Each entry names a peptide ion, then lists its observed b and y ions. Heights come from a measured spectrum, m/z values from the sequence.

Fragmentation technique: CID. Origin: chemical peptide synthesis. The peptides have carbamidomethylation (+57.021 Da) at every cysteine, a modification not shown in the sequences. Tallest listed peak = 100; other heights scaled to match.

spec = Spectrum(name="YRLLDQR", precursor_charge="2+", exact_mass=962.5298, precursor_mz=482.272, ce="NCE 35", masses=[175.119, 266.148, 303.178, 320.172, 322.690, 331.187, 395.216, 418.204, 433.256, 531.289, 546.340, 644.373, 661.367, 789.425, 800.474], heights=[4, 1, 80, 3, 1, 1, 1, 8, 2, 2, 5, 7, 100, 4, 1], assignment=["y1", "y4^2+", "y2", "b2", "y5^2+", "b5^2+", "b6^2+", "y3", "b3", "y4", "b4", "y5", "b5", "b6", "y6"])

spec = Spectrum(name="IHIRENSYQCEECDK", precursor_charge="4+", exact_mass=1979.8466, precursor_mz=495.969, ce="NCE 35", masses=[147.113, 174.117, 211.589, 217.131, 251.150, 255.145, 262.140, 276.110, 284.156, 325.193, 338.510, 340.631, 364.234, 381.196, 420.647, 422.170, 425.730, 434.540, 477.554, 507.262, 520.568, 551.213, 566.208, 571.291, 573.912, 577.575, 609.724, 612.254, 623.261, 649.378, 651.306, 680.256, 715.828, 731.266, 763.421, 780.349, 809.317, 840.286, 850.453, 860.364, 917.878, 934.389, 968.345, 1013.516], heights=[1, 1, 1, 1, 1, 1, 4, 4, 1, 1, 2, 3, 1, 48, 20, 27, 9, 51, 100, 23, 20, 76, 1, 61, 4, 6, 1, 15, 2, 1, 31, 31, 6, 1, 1, 3, 1, 15, 1, 1, 1, 1, 1, 1], assignment=["y1", "b4^3+", "y3^2+", "b5^3+", "b2", "b6^3+", "y2", "y4^2+", "b7^3+", "b5^2+", "b8^3+", "y5^2+", "b3", "b9^3+", "y6^2+", "y3", "b7^2+", "b10^3+", "b11^3+", "b8^2+", "b12^3+", "y4", "y8^2+", "b9^2+", "b13^3+", "y13^3+", "y9^2+", "b14^3+", "y14^3+", "b5", "b10^2+", "y5", "b11^2+", "y11^2+", "b6", "b12^2+", "y12^2+", "y6", "b7", "b13^2+", "b14^2+", "y14^2+", "y7", "b8"])

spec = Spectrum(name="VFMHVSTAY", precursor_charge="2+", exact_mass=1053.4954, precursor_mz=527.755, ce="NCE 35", masses=[182.081, 247.144, 253.118, 351.176, 354.166, 378.185, 401.699, 437.218, 441.198, 478.221, 515.244, 540.266, 614.312, 677.325, 701.344, 802.392, 808.366, 873.429, 955.434], heights=[46, 7, 12, 1, 5, 1, 1, 16, 7, 1, 4, 3, 10, 2, 9, 14, 19, 100, 2], assignment=["y1", "b2", "y2", "b6^2+", "y3", "b3", "b7^2+", "b8^2+", "y4", "y8^2+", "b4", "y5", "b5", "y6", "b6", "b7", "y7", "b8", "y8"])

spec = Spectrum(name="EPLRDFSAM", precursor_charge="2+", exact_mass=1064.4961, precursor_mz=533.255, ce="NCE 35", masses=[150.058, 221.095, 227.103, 306.161, 308.127, 340.187, 420.208, 423.211, 455.196, 458.730, 468.734, 496.288, 570.223, 611.315, 726.324, 758.383, 839.408, 845.415, 916.452, 936.461], heights=[7, 100, 4, 1, 70, 3, 16, 19, 17, 82, 26, 11, 17, 4, 30, 7, 7, 15, 24, 7], assignment=["y1", "y2", "b2", "b5^2+", "y3", "b3", "y7^2+", "b7^2+", "y4", "b8^2+", "y8^2+", "b4", "y5", "b5", "y6", "b6", "y7", "b7", "b8", "y8"])

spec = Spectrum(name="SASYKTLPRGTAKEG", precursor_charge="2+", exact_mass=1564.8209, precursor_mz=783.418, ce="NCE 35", masses=[246.108, 333.177, 404.214, 408.222, 409.172, 505.262, 515.288, 531.291, 537.267, 562.283, 579.336, 617.333, 638.314, 660.867, 681.380, 704.383, 718.384, 745.902, 751.398, 815.437, 928.521, 1004.552, 1029.569, 1061.574, 1157.664, 1162.621, 1233.659, 1320.727, 1361.754, 1407.759], heights=[2, 3, 2, 1, 3, 1, 1, 1, 7, 2, 17, 3, 16, 17, 44, 29, 6, 65, 34, 84, 38, 7, 100, 1, 18, 4, 8, 1, 1, 1], assignment=["b3", "y3", "y4", "y8^2+", "b4", "y5", "y10^2+", "b10^2+", "b5", "y6", "y11^2+", "b12^2+", "b6", "y12^2+", "b13^2+", "y13^2+", "y7", "b14^2+", "b7", "y8", "y9", "b9", "y10", "b10", "y11", "b11", "b12", "y12", "b13", "y13"])